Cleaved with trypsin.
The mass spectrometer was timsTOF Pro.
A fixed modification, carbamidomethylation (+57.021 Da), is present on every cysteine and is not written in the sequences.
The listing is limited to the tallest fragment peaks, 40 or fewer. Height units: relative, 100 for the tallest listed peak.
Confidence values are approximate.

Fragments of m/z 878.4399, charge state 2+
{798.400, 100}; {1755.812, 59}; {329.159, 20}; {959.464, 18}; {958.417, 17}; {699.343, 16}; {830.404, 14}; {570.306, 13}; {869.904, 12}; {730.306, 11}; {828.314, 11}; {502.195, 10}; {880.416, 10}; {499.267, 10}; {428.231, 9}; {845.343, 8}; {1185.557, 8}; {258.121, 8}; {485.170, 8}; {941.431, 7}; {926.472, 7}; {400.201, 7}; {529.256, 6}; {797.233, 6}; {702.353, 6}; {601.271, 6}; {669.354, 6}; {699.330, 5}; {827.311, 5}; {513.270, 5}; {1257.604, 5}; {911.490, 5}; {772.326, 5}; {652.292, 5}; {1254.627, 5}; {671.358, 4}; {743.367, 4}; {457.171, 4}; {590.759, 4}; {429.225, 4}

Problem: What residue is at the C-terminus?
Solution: Arginine (R).

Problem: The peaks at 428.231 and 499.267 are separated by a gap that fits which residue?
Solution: Observed difference: 71.036. Matching residue: alanine (A). Residue mass: 71.037.

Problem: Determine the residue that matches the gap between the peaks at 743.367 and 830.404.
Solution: Delta = 87.037; match: serine (S) (residue mass 87.032).

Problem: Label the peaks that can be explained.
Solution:
b8: 798.40
b3: 329.16
b7: 699.34
y8: 830.40
b6: 570.31
b5: 499.27
b4: 428.23
b2: 258.12
y9-NH3: 941.43
b9: 926.47
y12: 1257.60
y7: 743.37

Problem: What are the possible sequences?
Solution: AWAVAAEVQSGEDAPVR
Match confidence: near certain, 99%
Competing matches: nothing close
Likely interfering peptide: WEGELDDIPPEGEAAK, charge 2, m/z 878.41; its peaks: b4 502.20, b6 730.31, b8 958.42, y12 1254.63